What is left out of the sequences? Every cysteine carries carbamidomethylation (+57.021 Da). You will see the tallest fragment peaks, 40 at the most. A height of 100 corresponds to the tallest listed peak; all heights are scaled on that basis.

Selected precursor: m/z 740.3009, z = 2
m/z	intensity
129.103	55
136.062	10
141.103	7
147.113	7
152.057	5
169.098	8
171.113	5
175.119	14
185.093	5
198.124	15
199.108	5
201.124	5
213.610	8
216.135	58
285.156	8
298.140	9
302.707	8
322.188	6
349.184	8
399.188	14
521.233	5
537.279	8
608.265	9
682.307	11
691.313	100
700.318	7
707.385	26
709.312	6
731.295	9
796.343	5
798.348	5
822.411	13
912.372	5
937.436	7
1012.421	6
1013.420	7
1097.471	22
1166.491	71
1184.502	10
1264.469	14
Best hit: SKS(+79.97)CDDGLNTFR
Certainty: confident
Other possibilities: none close
Elemental formula: C56H91N18O25PS | Calculated monoisotopic mass: 1478.5861 Da | Mass error: +0.8 ppm | Matched intensity: 63% | Bond coverage: 8 of 11 | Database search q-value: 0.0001 | Observed mass: 1478.587 Da
Fragment ions:
171.11 internal GL
175.12 y1
198.12 b2-H2O
199.11 b2-NH3
216.14 b2
285.16 b3-H3PO4
322.19 y2
537.28 y4
691.31 p-H3PO4^2
707.39 y6
731.30 p-H2O^2
822.41 y7
937.44 y8
1097.47 y9
1166.49 y10-H3PO4
1264.47 y10

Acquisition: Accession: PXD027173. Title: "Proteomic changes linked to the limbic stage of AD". The sample is from Homo sapiens. Conditions of this sample: material: brain tissue, hippocampal formation; clinical group: Alzheimer's disease (Braak stage III-IV); extract: Fe(III)-IMAC phosphopeptide enrichment. Proteolysis: trypsin. These are HCD spectra acquired on Q Exactive HF.